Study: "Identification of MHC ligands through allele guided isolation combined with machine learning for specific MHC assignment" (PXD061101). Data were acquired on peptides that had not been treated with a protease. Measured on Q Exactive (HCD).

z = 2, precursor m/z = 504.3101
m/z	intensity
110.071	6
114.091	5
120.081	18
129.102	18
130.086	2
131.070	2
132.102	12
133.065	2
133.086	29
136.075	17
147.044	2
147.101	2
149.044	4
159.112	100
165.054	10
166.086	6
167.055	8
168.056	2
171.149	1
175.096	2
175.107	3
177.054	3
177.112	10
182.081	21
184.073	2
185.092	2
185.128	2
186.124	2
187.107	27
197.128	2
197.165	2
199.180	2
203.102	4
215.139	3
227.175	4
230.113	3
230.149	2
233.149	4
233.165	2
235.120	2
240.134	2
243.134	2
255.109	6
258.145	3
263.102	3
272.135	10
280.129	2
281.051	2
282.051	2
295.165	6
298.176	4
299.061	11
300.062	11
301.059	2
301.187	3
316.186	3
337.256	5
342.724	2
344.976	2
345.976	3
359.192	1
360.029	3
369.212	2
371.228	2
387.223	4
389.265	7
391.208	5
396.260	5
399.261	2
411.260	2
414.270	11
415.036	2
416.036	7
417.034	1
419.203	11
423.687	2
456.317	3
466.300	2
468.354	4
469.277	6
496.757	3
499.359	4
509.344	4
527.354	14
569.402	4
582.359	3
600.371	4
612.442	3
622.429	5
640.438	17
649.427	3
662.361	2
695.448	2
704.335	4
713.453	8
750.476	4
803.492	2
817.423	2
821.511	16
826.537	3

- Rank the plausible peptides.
  - SVATKLLLY: 99%

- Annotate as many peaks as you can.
  y1 (182.081), y2 (295.165), y5 (649.427), y6 (750.476), y7 (821.511), y7²⁺ (411.260), b2 (187.107), b3 (258.145), b4 (359.192), b6 (600.371), b7 (713.453), b8 (826.537), b3-H2O (240.134), b5-H2O (469.277), b6-H2O (582.359), b7-H2O (695.448), a2 (159.112), a3 (230.149), internal ATK (301.187), internal ATKL (414.270), internal TKLL (456.317), internal KLLL (468.354), Y immonium (136.075)